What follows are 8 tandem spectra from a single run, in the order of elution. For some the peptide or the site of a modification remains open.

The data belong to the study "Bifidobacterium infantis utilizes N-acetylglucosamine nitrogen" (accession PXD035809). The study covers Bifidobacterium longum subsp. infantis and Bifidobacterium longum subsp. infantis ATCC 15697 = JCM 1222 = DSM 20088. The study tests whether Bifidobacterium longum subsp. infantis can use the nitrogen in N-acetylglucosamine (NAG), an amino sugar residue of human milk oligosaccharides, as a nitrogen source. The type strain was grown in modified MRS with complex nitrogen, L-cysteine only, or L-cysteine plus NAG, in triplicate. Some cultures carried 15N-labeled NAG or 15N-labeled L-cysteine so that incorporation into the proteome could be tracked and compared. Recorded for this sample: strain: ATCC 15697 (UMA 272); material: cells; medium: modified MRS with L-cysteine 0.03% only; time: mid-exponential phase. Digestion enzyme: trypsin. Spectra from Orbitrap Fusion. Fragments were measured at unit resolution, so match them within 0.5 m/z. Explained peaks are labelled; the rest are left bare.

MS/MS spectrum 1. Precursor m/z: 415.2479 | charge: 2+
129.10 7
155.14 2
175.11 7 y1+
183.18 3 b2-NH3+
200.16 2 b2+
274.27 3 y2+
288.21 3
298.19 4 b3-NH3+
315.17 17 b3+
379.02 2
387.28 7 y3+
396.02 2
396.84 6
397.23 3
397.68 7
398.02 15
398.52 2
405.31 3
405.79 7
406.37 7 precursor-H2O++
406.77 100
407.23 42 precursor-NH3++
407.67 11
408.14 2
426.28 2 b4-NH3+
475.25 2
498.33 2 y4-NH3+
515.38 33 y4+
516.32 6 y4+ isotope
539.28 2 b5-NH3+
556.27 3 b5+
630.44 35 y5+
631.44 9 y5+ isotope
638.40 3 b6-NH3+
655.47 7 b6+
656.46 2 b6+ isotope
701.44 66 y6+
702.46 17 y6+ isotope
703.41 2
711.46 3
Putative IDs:
* KADQLVR: secure, 99%
Share of listed intensity explained: 61%
Precursor neutral mass: 828.481 Da
Order not fixed by the main ion series: none

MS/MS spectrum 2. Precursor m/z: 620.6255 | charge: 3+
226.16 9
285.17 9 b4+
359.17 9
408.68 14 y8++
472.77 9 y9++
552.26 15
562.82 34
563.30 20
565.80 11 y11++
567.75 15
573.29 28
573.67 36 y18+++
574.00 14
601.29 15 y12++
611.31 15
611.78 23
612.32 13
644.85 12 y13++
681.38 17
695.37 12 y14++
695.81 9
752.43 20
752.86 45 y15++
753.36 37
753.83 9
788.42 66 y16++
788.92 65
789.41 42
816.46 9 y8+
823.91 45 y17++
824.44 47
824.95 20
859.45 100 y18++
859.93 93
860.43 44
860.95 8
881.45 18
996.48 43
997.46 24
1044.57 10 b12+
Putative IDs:
* AAAAADTSAADKPADEGKAE: secure, 99%
Share of listed intensity explained: 36%
Precursor neutral mass: 1858.855 Da
Order not fixed by the main ion series: A10-D11, P13-E20

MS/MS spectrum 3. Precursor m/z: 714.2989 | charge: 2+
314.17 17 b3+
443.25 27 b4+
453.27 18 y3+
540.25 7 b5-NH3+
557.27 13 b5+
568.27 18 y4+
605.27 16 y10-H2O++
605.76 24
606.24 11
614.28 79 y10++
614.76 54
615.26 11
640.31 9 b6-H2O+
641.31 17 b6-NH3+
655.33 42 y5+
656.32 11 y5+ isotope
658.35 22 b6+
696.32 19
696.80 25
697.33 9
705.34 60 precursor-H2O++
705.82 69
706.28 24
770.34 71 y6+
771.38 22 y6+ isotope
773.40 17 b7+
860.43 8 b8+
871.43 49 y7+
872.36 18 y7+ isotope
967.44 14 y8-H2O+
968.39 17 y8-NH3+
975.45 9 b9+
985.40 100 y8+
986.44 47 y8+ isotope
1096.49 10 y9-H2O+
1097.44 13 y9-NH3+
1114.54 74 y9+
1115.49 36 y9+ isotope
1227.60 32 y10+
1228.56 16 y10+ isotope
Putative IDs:
* AEIENTDSDYDR: secure, 99%
Share of listed intensity explained: 79%
Precursor neutral mass: 1426.583 Da
Order not fixed by the main ion series: A1-E2, Y10-R12

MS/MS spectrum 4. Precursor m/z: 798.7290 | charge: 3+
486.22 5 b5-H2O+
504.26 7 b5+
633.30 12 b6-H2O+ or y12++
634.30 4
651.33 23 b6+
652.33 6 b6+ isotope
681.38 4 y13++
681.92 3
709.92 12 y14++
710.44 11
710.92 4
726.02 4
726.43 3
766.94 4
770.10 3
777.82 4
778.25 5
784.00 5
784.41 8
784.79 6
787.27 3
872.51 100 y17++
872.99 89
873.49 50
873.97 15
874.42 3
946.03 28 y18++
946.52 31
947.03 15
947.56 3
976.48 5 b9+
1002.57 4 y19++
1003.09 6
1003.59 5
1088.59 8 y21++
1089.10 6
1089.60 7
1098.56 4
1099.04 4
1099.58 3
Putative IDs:
* SMGDLFPDLGPEAPVISGIAHDR: probable, 90%
Share of listed intensity explained: 41%
Precursor neutral mass: 2393.165 Da
Order not fixed by the main ion series: S1-M2, G3-D4, P7-L9, P11-R23

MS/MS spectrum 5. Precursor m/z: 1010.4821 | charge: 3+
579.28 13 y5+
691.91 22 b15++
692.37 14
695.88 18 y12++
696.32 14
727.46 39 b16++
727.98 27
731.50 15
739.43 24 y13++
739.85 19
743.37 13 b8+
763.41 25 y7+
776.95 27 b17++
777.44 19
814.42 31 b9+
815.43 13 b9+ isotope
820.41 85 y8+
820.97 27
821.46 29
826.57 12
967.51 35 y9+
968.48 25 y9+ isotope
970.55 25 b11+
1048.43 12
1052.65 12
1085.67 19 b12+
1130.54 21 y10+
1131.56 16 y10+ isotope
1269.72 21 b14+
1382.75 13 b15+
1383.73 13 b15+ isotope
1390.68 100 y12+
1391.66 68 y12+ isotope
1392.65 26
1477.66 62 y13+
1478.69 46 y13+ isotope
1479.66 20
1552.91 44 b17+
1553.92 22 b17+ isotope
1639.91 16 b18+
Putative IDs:
* ALAAESEAAGVDALLAVSPYYFGPSPDC[+45.9877]AK: probable, 90%
Precursor neutral mass: 3028.424 Da

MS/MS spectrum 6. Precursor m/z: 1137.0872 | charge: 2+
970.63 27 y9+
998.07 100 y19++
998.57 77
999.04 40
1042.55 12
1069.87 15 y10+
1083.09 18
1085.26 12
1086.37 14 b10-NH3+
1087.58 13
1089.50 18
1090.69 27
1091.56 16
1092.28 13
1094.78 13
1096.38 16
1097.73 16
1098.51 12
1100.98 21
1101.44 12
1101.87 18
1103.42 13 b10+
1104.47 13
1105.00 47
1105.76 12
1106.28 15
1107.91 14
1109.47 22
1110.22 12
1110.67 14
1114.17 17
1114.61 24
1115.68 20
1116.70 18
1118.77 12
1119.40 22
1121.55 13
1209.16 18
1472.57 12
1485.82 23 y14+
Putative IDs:
* DYPGQNIDEATVNELLGALLK: probable, 90%
Share of listed intensity explained: 23%
Precursor neutral mass: 2272.160 Da
Order not fixed by the main ion series: D1-Y2, P3-I7, D8-A10, N13-K21

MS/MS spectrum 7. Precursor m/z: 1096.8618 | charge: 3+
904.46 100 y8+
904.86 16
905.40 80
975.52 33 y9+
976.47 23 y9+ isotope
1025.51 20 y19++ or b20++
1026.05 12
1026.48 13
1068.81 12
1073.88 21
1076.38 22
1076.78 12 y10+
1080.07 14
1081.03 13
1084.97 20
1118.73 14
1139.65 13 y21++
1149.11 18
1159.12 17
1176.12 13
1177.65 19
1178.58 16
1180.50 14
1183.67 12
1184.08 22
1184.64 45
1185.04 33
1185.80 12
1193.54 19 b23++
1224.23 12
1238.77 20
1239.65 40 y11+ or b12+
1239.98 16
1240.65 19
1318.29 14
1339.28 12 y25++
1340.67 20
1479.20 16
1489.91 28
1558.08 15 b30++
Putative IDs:
* [-17.0265]-QTEAQAAQAEDLVNTIIQAAYTAPMDADTVR: uncertain, 60%
Precursor neutral mass: 3287.564 Da

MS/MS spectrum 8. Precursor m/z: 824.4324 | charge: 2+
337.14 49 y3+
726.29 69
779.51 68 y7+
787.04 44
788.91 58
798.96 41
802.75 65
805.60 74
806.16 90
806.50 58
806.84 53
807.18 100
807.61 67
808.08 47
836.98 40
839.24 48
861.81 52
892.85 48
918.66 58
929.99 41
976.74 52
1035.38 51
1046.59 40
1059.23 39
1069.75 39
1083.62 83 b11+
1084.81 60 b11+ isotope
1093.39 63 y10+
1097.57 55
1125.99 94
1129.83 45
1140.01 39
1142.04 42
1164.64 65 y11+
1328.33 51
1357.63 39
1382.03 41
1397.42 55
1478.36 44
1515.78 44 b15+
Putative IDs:
* AIVTVAEGQTIDIFGN: probable, 90%
Share of listed intensity explained: 20%
Precursor neutral mass: 1646.850 Da
Order not fixed by the main ion series: A1-V5, E7-Q9, T10-I11, D12-I13, F14-G15